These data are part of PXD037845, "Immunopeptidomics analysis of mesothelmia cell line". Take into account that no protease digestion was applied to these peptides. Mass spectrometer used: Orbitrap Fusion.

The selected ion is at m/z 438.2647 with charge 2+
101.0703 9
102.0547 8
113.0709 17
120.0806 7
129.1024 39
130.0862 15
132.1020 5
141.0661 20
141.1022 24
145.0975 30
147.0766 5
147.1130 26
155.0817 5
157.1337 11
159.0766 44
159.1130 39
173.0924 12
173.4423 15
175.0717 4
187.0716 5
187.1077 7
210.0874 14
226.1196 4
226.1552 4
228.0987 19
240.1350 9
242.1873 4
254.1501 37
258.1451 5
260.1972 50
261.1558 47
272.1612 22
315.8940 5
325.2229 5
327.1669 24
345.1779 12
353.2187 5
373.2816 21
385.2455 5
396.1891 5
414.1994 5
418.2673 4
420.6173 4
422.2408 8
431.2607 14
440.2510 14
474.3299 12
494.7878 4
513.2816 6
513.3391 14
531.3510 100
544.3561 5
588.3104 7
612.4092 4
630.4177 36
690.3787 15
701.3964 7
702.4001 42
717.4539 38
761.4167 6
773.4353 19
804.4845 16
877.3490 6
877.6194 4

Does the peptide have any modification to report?
No, there is none to report.

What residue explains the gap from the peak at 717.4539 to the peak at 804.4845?
Spacing 87.0306 -> serine (S), residue mass 87.0320.

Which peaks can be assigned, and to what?
147.1130 is y1 +K; 260.1972 is y2 +L; 373.2816 is y3 +I; 474.3299 is y4 +T; 531.3510 is y5 +G; 630.4177 is y6 +V; 717.4539 is y7 +S; 804.4845 is y8 +S; 159.0766 is b2 +AS; 345.1779 is b4 +SV; 129.1024 is y1-H2O; 130.0862 is y1-NH3; 242.1873 is y2-H2O; 513.3391 is y5-H2O; 612.4092 is y6-H2O; 141.0661 is b2-H2O; 228.0987 is b3-H2O; 327.1669 is b4-H2O; 147.0766 is internal SS-CO; 159.1130 is internal SV-CO; 175.0717 is internal SS; 187.1077 is internal SV; 240.1350 is internal VGT-H2O; 254.1501 is internal GTI-H2O; 258.1451 is internal VGT; 272.1612 is internal GTI; 385.2455 is internal GTIL

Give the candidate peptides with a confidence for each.
ASSVGTILK, 99%

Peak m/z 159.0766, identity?
What appears at m/z 159.0766 is b2, namely the first 2 residues (AS), charge 1+.

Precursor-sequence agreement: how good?
Taking 438.2635 as the calculated m/z, the error equals +2.8 ppm.